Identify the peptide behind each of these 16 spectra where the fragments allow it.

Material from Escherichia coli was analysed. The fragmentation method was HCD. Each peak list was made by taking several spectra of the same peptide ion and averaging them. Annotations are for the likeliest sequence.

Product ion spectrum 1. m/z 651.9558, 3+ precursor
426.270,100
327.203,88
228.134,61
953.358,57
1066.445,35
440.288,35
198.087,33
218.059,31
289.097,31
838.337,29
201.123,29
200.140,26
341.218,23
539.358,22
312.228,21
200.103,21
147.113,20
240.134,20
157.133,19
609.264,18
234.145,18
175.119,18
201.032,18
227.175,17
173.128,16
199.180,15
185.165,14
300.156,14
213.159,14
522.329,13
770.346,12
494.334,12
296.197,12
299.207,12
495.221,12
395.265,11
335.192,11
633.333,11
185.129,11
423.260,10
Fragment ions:
147.113,y1 +K
234.145,y2 +S
335.192,y3 +T
495.221,y4 +C[+57.0215]
609.264,y5 +N
218.059,b2 +GC[+57.0215]
289.097,b3 +A
770.346,b8-H2O
Rank 1: GC[+57.0215]AIDIGTVIDN[+0.9840]DNC[+57.0215]TSK
Reliability: fair
Lower-ranked matches: GC[+57.0215]AIDIGTVIDNDN[+0.9840]C[+57.0215]TSK (speculative)
Species: Escherichia coli

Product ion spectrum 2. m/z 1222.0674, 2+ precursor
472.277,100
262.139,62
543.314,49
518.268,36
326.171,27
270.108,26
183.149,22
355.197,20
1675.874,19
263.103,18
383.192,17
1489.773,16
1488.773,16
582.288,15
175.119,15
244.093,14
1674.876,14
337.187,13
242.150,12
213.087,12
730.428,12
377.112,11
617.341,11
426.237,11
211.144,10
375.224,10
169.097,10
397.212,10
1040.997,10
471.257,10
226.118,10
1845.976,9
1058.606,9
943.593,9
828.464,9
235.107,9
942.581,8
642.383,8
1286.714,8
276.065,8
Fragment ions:
262.139,y2 +DK
375.224,y3 +I
472.277,y4 +P
543.314,y5 +A
642.383,y6 +V
828.464,y7 +W
263.103,b2 +FD
235.107,a2
242.150,int(GLA)
270.108,int(PN[+0.9840]G)
326.171,int(PID)
377.112,int(TC[+57.0215]D)
383.192,int(PN[+0.9840]GL)
397.212,int(APID)
582.288,int(PN[+0.9840]GLAQ)
Rank 1: FDTPN[+0.9840]GLAQFFTC[+57.0215]DWVAPIDK
Reliability: good
Molecular formula: C113H159N25O34S; Species: Escherichia coli

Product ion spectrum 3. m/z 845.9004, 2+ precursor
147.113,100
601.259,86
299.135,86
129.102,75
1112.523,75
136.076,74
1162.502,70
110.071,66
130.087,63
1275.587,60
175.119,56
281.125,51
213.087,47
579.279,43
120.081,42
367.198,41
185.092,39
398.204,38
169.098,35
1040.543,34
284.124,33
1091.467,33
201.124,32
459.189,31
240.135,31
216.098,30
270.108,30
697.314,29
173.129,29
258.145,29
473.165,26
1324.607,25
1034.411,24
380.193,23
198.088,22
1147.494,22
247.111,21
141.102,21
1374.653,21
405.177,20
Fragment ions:
147.113,y1 +K
367.198,y3 +GY
579.279,y5 +PD
1091.467,y9
1162.502,y10 +A
1275.587,y11 +I
1374.653,y12 +V
216.098,b3 +GGT
1112.523,b11
1324.607,b13 +PD
129.102,y1-H2O
130.087,y1-NH3
198.088,b3-H2O
299.135,b4-H2O
398.204,b5-H2O
173.129,int(TV-CO)
185.092,int(PD-CO)
201.124,int(TV)
213.087,int(PD)
270.108,int(PDG)
120.081,immonium F
136.076,immonium Y
Rank 1: GGTTVIAFVEDPDGYK + a sodium ion in place of a proton (+21.982 Da) (site open)
Reliability: firm
Species: Escherichia coli

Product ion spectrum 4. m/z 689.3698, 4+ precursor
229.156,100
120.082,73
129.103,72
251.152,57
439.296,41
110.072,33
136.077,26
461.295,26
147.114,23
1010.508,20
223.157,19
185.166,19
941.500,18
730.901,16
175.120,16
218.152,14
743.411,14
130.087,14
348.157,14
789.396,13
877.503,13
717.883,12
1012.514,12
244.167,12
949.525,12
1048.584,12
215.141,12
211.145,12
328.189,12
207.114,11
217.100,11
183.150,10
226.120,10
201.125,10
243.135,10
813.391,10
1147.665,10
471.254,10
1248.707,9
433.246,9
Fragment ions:
147.114,y1 +K
218.152,y2 +A
730.901,y14++
813.391,b23+++
129.103,y1-H2O
130.087,y1-NH3
201.125,y2-NH3
949.525,y18-H2O++
217.100,b2-H2O
207.114,a2
110.072,immonium H
120.082,immonium F
Rank 1: FSAPSHIVLENVTFGRDGQPATLVAK
Reliability: tentative

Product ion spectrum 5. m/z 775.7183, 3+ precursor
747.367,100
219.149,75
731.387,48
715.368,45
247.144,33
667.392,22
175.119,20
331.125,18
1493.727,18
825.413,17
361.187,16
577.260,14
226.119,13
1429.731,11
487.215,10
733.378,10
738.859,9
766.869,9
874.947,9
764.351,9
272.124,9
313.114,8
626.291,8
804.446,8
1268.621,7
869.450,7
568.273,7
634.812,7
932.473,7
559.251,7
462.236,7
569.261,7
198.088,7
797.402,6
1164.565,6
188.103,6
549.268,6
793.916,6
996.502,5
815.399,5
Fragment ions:
175.119,y1 +R
731.387,y6
996.502,y8 +QH
1268.621,y11 +GSQ
634.812,y11++
1493.727,y13 +PQ
747.367,y13++
825.413,y15++ +GV
874.947,y16++ +V
247.144,b2 +FV
361.187,b3 +N
462.236,b4 +T
577.260,b5 +D
667.392,y6-CH4SO
804.446,y7-CH4SO
1429.731,y13-CH4SO
715.368,y13-CH4SO++
738.859,y13-NH3++
559.251,b5-H2O
815.399,b8-NH3
219.149,a2
549.268,a5
226.119,int(PQ)
272.124,int(DVG)
313.114,int(NTD-H2O)
331.125,int(NTD)
626.291,int(PQGSQQ)
Rank 1: FVNTDVGVPQGSQQHPAM[+15.9949]QIR
Reliability: firm
Molecular formula: C99H157N31O32S

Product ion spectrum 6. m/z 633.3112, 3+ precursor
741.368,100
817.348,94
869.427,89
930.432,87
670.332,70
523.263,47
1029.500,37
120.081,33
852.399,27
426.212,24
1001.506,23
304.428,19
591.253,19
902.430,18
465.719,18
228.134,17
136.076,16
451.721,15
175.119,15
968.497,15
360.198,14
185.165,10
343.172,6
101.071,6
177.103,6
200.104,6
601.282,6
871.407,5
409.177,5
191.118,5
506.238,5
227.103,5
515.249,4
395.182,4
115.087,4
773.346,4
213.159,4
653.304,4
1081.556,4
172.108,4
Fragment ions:
175.119,y1 +R
360.198,y3 +NA
523.263,y4 +Y
670.332,y5 +F
741.368,y6 +A
869.427,y7 +Q
968.497,y8 +V
591.253,b5
817.348,b7 +PE
409.177,b7++
930.432,b8 +L
465.719,b8++
1029.500,b9 +V
515.249,b9++
343.172,y3-NH3
506.238,y4-NH3
653.304,y5-NH3
852.399,y7-NH3
177.103,a2
902.430,a8
1001.506,a9
172.108,int(QA-CO)
185.165,int(LV-CO)
200.104,int(QA)
213.159,int(LV)
227.103,int(PE)
228.134,int(VQ)
101.071,immonium Q
120.081,immonium F
136.076,immonium Y
Rank 1: GFDRDPELVQAFYNAR
Reliability: firm
Molecular formula: C85H124N24O26; Species: Escherichia coli

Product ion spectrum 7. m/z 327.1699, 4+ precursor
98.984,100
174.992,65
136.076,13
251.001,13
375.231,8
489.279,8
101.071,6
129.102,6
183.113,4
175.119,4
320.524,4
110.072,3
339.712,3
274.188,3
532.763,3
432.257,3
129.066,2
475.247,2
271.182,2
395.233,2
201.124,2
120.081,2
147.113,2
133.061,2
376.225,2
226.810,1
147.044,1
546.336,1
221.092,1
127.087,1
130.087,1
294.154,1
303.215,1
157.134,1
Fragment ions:
147.113,y1 +K
303.215,y2 +R
546.336,y4 +KD
395.233,y7++ +SGV
475.247,y8++ +C[+57.0215]
532.763,y9++ +D
129.066,b2 +GA
129.102,y1-H2O
130.087,y1-NH3
101.071,a2
Rank 1: GALDC[+57.0215]SGVKDRK
Reliability: good
Molecular formula: C52H92N18O19S; Species: Escherichia coli

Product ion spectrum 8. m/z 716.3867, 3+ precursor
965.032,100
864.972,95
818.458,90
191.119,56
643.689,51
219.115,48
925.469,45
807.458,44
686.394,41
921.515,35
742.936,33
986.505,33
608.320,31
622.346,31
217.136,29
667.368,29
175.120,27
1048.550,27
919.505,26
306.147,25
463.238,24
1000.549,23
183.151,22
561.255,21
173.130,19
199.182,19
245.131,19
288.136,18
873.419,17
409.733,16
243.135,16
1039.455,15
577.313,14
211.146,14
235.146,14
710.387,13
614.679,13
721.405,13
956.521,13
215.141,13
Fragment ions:
175.120,y1 +R
622.346,y11++
686.394,y12++ +K
742.936,y13++ +L
807.458,y14++ +E
864.972,y15++ +D
921.515,y16++ +L
614.679,y16+++
965.032,y17++ +S
643.689,y17+++
1000.549,y18++ +A
667.368,y18+++
219.115,b2 +FA
306.147,b3 +S
956.521,y17-NH3++
288.136,b3-H2O
191.119,a2
710.387,parent-H2O+++
215.141,int(LT)
243.135,int(EL)
Rank 1: FASLDELKAQIARDELTAR
Reliability: firm
Molecular formula: C93H155N27O31; Species: Escherichia coli

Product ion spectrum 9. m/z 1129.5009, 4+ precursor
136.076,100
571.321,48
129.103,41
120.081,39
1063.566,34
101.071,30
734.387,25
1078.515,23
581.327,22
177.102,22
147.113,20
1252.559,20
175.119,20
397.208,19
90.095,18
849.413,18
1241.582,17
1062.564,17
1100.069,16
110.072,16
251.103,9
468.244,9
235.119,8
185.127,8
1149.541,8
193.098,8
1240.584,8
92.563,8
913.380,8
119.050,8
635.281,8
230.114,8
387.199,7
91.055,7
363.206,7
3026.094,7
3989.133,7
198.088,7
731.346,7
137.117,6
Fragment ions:
147.113,y1 +K
363.206,y3 +LC
734.387,y7
849.413,y8 +D
1078.515,y10 +TQ
635.281,b6
129.103,y1-H2O
177.102,a2
230.114,int(TQ)
235.119,int(PH)
101.071,immonium Q
110.072,immonium H
120.081,immonium F
136.076,immonium Y
Rank 1: GFQSNTIGPKAVYFPHQASN[+0.9840]YDPDYDYEC[+57.0215]ATQDGAKDLCK
Reliability: tentative
Lower-ranked matches: GFQSN[+0.9840]TIGPKAVYFPHQASNYDPDYDYEC[+57.0215]ATQDGAKDLCK (speculative)

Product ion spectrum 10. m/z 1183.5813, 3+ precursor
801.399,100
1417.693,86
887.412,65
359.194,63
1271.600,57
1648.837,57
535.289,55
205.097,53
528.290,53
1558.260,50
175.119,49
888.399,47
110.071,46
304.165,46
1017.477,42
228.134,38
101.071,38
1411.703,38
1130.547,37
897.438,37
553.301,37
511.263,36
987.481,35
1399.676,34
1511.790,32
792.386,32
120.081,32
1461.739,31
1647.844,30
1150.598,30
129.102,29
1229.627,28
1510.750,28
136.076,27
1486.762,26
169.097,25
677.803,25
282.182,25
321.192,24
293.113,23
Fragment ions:
175.119,y1 +R
528.290,y5
801.399,y7 +SW
1017.477,y9 +TD
1229.627,y11 +VI
1486.762,y14 +GSL
987.481,y19++
205.097,b2 +FG
304.165,b3 +V
511.263,b5-H2O
282.182,int(PAL)
101.071,immonium Q
110.071,immonium H
120.081,immonium F
Rank 1: FGVQPALVDN[+0.9840]EGHPLEGATEGSLVITDSWPGQAR
Reliability: good
Molecular formula: C156H238N42O53

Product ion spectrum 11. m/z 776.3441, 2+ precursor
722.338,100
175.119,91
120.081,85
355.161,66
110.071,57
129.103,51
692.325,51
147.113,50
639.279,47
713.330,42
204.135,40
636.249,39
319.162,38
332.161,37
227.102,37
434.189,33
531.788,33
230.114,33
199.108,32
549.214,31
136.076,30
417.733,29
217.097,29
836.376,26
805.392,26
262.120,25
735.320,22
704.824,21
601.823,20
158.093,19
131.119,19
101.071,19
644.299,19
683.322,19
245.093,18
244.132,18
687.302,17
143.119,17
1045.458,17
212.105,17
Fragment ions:
147.113,y1 +K
204.135,y2 +G
319.162,y3 +N[+0.9840]
434.189,y4 +D
549.214,y5 +N[+0.9840]
636.249,y6 +S
735.320,y7 +V
129.103,y1-H2O
245.093,b2-H2O
332.161,a3
355.161,int(PEQ)
101.071,immonium Q
120.081,immonium F
Rank 1: FN[+0.9840]PEQVTVSN[+0.9840]DN[+0.9840]GK
Reliability: good
Molecular formula: C65H98N16O28; Species: Escherichia coli

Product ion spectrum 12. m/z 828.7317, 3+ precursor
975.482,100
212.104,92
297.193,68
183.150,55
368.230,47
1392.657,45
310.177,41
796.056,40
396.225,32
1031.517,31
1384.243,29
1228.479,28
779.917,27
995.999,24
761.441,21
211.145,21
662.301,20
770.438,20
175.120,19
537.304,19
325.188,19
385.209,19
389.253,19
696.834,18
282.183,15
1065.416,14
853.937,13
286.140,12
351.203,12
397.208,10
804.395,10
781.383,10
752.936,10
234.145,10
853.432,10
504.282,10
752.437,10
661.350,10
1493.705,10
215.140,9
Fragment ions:
310.177,y2 +KY
537.304,y5 +GGI
781.383,y7 +ED
975.482,y9 +PP
212.104,b3 +GGP
325.188,b4 +L
396.225,b5 +A
1392.657,y13-H3PO4
696.834,y13-H3PO4++
1493.705,y14-H3PO4
853.432,y16-H3PO4++
995.999,y19-H3PO4++
1031.517,y20-H3PO4++
297.193,a4
368.230,a5
183.150,int(PL-CO)
211.145,int(PL)
215.140,int(IT)
282.183,int(PLA)
286.140,int(DGI)
385.209,int(DGIV)
397.208,int(PLAD)
853.937,y16-H3PO4++ isotope
Rank 1: GGPLADGIVITPS[+79.9663]HNPPEDGGIKY
Reliability: good
Molecular formula: C107H167N28O38P; Species: Escherichia coli

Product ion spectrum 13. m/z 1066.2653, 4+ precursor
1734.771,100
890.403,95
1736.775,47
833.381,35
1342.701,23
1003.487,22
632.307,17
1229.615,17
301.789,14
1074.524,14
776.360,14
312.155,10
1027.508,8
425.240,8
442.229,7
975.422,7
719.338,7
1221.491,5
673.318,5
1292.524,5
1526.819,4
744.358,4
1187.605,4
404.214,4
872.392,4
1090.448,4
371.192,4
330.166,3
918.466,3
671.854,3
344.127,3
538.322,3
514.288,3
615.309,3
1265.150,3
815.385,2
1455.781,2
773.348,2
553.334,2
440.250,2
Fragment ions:
371.192,b4
442.229,b5 +A
918.466,b9
1229.615,b12 +PDV
615.309,b12++
1342.701,b13 +I
671.854,b13++
1455.781,b14 +I
1526.819,b15 +A
773.348,b8-NH3
312.155,int(PDV)
425.240,int(PDVI)
440.250,int(KPDV)
538.322,int(PDVII)
Rank 1: GAELANSFKPDVIIALGGGSPM[+15.9949]DAAKIMWVM[+15.9949]YEHPETHF
Reliability: speculative
Lower-ranked matches: GAELANSFKPDVIIALGGGSPM[+15.9949]DAAKIM[+15.9949]WVMYEHPETHF (speculative); GAELANSFKPDVIIALGGGSPMDAAKIM[+15.9949]WVM[+15.9949]YEHPETHF (speculative)

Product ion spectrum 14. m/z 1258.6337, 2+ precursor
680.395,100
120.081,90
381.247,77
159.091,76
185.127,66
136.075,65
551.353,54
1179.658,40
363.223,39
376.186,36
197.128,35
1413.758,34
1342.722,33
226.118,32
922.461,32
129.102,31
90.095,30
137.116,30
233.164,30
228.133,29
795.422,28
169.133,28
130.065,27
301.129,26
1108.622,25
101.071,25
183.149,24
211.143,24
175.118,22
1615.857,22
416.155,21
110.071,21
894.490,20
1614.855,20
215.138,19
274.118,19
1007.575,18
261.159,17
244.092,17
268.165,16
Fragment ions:
175.118,y1 +R
1614.855,y16
101.071,a2
159.091,immonium W
1615.857,y16 isotope
Rank 1: GAIN[+0.9840]WDLMPQISIGAAGWTTLGSR
Reliability: tentative

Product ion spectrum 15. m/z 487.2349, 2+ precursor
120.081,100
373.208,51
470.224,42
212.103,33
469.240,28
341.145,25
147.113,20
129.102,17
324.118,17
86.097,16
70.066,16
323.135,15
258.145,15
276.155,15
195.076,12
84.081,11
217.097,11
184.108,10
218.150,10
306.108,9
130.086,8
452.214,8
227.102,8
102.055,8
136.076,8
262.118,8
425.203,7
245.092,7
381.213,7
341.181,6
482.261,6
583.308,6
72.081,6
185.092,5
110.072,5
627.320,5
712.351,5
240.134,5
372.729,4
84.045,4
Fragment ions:
147.113,y1 +K
218.150,y2 +A
381.213,y3 +Y
482.261,y4 +T
583.308,y5 +T
712.351,y6 +E
262.118,b2 +FN
129.102,y1-H2O
130.086,y1-NH3
245.092,b2-NH3
84.045,immonium E-H2O
84.081,immonium K-NH3
102.055,immonium E
120.081,immonium F
136.076,immonium Y
Rank 1: FNETTYAK
Reliability: firm
Molecular formula: C44H64N10O15; Species: Escherichia coli

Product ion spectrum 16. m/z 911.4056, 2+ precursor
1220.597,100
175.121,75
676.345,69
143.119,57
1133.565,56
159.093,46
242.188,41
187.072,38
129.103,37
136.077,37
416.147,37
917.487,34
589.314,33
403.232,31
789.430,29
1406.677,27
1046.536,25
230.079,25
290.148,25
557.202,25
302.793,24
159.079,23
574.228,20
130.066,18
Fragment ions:
175.121,y1 +R
290.148,y2 +D
403.232,y3 +L
589.314,y4 +W
676.345,y5 +S
789.430,y6 +L
917.487,y7 +Q
1046.536,y8 +E
1133.565,y9 +S
1220.597,y10 +S
1406.677,y11 +W
187.072,b2 +GE
416.147,b4 +ND
159.079,a2
230.079,int(ND)
159.093,immonium W
Rank 1: GENDWSSEQLSWLDR
Reliability: firm
Molecular formula: C78H112N22O29; Species: Escherichia coli